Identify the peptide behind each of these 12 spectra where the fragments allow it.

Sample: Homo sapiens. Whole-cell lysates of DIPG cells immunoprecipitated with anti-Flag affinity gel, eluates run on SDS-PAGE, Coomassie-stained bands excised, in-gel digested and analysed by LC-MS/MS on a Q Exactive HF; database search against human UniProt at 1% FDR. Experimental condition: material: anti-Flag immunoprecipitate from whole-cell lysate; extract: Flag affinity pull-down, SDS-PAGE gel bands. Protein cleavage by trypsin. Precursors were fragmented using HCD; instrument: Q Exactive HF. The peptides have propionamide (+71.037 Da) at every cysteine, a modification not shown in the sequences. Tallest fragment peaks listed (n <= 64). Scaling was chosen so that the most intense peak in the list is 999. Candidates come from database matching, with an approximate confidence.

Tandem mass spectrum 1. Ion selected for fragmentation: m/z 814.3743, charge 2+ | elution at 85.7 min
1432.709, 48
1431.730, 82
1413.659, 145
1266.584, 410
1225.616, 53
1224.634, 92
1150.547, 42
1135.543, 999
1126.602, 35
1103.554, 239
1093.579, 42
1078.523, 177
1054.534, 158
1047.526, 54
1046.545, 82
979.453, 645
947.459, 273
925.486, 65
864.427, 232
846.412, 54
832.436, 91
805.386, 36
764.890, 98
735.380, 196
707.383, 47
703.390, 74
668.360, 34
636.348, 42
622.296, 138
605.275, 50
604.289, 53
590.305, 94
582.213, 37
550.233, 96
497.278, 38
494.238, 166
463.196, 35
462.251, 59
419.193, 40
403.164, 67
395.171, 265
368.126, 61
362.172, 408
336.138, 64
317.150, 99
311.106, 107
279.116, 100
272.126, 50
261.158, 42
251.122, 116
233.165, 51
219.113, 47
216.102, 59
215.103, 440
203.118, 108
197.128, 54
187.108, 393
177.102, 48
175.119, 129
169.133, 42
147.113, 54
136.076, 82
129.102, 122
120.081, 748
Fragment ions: none
Putative IDs: no peptide assigned

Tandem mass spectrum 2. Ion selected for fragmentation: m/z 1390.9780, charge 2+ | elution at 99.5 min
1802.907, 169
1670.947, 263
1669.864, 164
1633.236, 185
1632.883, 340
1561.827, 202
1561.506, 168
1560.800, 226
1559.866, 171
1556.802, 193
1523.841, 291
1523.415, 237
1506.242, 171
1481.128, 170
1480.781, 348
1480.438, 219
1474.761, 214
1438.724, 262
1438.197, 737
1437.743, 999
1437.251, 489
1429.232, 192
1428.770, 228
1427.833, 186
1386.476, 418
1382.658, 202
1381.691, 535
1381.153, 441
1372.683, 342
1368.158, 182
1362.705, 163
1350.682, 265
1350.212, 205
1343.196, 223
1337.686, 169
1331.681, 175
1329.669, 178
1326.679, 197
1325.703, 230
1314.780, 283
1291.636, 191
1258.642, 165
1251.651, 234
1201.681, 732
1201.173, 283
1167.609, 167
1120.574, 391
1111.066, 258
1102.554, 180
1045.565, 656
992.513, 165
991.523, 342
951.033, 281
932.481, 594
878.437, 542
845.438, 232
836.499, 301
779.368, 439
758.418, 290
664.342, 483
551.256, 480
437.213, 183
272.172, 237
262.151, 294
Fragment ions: none
Putative IDs: unidentified

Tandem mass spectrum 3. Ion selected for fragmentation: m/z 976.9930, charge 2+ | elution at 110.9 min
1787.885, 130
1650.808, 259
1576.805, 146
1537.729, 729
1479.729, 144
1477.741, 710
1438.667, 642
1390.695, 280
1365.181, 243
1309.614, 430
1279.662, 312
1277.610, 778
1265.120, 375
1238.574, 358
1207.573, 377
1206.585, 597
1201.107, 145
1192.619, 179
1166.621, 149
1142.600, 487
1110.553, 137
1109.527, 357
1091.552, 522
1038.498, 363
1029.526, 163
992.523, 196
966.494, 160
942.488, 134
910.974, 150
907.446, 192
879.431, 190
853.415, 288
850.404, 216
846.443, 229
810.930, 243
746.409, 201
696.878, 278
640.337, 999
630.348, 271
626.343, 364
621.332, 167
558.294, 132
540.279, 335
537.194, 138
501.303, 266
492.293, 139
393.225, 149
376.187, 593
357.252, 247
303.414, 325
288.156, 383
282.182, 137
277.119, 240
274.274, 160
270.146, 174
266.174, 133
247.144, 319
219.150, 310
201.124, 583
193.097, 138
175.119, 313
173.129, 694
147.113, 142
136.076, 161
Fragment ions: none
Putative IDs: no peptide assigned

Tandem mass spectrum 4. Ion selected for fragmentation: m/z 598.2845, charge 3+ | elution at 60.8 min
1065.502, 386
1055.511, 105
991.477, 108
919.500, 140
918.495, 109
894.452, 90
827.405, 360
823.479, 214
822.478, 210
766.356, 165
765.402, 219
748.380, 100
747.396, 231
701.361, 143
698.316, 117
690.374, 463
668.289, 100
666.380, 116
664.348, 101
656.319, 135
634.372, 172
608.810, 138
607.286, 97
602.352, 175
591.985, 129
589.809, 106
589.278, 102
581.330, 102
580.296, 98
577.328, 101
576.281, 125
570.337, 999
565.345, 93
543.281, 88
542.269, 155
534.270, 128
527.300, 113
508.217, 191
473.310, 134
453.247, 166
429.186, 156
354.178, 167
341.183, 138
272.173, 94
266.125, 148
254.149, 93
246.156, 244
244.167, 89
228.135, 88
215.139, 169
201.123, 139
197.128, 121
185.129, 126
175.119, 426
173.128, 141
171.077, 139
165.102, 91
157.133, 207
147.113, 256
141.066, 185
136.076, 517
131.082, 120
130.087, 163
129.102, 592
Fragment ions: none
Putative IDs: unassigned

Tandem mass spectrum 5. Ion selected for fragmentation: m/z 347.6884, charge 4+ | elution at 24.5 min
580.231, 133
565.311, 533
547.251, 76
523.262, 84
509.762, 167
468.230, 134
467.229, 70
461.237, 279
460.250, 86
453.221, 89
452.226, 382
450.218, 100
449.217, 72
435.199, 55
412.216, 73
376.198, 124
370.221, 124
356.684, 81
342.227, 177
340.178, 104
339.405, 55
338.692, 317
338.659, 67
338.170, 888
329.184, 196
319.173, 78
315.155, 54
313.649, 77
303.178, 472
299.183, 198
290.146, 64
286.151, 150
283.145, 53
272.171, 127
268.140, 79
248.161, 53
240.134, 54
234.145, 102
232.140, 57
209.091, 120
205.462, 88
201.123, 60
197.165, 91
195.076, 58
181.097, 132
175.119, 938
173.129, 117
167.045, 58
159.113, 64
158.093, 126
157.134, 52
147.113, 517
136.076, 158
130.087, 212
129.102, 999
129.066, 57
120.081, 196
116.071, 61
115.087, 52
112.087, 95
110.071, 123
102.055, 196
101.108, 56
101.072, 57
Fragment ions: none
Putative IDs: unidentified

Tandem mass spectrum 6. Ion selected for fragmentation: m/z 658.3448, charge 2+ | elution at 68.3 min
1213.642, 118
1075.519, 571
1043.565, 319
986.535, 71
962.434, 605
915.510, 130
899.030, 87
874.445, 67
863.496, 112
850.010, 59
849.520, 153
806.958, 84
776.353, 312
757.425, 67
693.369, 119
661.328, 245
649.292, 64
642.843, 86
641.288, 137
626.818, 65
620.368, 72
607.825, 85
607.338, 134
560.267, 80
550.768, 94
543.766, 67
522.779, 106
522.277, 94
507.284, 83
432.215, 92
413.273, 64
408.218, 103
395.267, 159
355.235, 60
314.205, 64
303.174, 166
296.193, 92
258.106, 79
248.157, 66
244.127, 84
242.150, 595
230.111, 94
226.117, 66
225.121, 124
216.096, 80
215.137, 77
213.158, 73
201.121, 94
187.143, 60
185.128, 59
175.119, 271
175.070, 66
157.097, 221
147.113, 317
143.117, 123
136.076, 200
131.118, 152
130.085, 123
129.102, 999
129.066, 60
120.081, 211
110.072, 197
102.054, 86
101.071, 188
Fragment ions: none
Putative IDs: no confident match

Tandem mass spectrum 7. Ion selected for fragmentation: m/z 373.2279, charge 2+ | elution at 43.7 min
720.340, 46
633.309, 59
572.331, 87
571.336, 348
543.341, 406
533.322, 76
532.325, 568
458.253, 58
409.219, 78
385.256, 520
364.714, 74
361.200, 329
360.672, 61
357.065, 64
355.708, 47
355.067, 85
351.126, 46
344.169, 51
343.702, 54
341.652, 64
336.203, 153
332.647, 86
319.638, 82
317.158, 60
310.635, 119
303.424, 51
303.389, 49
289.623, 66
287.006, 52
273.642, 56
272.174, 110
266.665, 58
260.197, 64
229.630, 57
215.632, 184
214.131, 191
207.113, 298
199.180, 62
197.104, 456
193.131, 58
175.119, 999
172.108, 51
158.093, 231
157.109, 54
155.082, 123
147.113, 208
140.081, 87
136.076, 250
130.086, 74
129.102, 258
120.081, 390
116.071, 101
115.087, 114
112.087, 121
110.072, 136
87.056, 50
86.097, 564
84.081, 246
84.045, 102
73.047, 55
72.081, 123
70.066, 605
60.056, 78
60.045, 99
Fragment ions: none
Putative IDs: no peptide assigned

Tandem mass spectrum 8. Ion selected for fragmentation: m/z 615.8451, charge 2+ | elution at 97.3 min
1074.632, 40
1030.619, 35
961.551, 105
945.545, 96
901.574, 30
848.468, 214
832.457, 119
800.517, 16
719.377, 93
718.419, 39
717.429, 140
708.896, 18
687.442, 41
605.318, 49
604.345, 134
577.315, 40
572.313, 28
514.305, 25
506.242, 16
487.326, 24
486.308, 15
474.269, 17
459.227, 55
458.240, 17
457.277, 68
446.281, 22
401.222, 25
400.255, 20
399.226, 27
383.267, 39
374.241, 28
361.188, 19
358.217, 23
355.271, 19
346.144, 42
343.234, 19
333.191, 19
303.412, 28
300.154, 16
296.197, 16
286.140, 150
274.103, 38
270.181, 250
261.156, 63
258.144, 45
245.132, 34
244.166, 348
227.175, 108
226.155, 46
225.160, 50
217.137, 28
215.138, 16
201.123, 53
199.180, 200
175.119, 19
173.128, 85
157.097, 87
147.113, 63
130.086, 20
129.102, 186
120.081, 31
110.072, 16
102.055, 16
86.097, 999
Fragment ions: none
Putative IDs: unknown

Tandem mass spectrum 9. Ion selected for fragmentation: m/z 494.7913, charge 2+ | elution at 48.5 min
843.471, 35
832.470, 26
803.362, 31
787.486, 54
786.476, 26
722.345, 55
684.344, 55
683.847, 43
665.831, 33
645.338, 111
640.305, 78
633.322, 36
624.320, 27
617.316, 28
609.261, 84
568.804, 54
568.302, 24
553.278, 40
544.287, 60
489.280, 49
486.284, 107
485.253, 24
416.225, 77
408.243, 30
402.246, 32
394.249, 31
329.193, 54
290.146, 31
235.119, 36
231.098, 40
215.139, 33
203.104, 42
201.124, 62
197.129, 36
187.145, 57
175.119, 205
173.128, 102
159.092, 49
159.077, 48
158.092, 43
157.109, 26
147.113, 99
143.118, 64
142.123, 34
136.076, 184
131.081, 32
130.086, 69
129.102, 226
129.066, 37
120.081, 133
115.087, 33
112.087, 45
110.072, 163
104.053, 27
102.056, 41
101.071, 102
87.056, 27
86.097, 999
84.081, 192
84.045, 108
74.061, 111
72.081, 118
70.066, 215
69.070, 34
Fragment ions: none
Putative IDs: unknown

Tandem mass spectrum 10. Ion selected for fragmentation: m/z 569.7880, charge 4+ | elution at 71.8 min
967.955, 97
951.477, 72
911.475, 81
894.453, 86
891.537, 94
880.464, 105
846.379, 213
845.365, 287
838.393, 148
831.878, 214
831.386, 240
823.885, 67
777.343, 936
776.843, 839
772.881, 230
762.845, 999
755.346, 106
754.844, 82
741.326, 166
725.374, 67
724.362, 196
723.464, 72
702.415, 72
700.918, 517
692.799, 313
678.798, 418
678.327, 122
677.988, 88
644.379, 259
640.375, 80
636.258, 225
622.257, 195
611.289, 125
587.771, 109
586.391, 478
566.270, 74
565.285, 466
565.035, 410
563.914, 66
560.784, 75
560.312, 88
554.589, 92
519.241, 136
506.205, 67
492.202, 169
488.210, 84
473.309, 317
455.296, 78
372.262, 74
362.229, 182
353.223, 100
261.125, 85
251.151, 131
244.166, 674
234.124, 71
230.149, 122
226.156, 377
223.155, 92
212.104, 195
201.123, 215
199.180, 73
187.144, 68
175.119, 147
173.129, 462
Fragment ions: none
Putative IDs: not identified

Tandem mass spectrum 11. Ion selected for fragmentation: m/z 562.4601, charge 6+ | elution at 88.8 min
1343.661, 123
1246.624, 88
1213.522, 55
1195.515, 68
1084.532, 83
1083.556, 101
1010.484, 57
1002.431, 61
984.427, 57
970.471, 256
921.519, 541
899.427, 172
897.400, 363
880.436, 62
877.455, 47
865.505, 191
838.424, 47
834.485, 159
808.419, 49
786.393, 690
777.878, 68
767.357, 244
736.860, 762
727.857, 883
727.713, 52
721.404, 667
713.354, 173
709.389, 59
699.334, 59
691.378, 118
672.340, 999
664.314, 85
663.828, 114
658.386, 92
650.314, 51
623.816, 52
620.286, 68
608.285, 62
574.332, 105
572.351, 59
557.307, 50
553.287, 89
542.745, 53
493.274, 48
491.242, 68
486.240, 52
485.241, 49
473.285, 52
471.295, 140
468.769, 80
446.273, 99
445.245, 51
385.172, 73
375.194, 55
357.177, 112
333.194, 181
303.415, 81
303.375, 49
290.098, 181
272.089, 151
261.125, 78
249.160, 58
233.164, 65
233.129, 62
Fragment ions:
a2+: 233.13
b2+: 261.13
y3+: 333.19
y8-H2O++: 445.25
y4+: 446.27
b5+: 574.33
b6+: 721.40
b7+: 834.49
Putative IDs:
- YPTVLFIYGGPQGQIEIDDQVEGLQYLASR (uncertain, 60%)

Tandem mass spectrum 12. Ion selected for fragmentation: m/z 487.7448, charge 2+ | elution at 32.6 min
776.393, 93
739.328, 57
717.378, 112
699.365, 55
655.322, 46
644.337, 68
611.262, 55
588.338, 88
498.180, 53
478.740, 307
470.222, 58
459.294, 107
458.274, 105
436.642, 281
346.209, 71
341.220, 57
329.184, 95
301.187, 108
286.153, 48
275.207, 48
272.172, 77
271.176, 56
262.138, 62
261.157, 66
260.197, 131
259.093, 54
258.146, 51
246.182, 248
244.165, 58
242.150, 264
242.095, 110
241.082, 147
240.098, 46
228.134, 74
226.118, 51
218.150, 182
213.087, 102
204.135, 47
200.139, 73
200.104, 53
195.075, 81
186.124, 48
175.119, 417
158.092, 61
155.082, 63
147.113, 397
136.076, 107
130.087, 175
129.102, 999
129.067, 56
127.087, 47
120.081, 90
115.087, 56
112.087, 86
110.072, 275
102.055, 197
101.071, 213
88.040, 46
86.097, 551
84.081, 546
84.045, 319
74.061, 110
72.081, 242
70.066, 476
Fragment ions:
Imm-E-H2O: 84.05
Imm-K-NH3: 84.08
Imm-L/I: 86.10
a1+: 101.07
Imm-E: 102.06
y1-H2O+: 129.10
y1-NH3+: 130.09
y1+: 147.11
y2-H2O+: 200.14
y2+: 218.15
b2-H2O+: 240.10
b2-NH3+: 241.08
y3-NH3+: 329.18
y3+: 346.21
y4+: 459.29
precursor-H2O++: 478.74
b4-H2O+: 498.18
y5+: 588.34
b5-H2O+: 611.26
y6-H2O+: 699.37
y6+: 717.38
b6-H2O+: 739.33
Putative IDs:
- QEEELQAK (secure, 98%)
Mods: none
Molecular formula: C40H67N11O17
Monoisotopic mass: 973.4716 Da
Precursor error: +3.5 ppm
Source protein: Myosin-10 (MYH10, P35580)
Order taken from the database: Q1-E2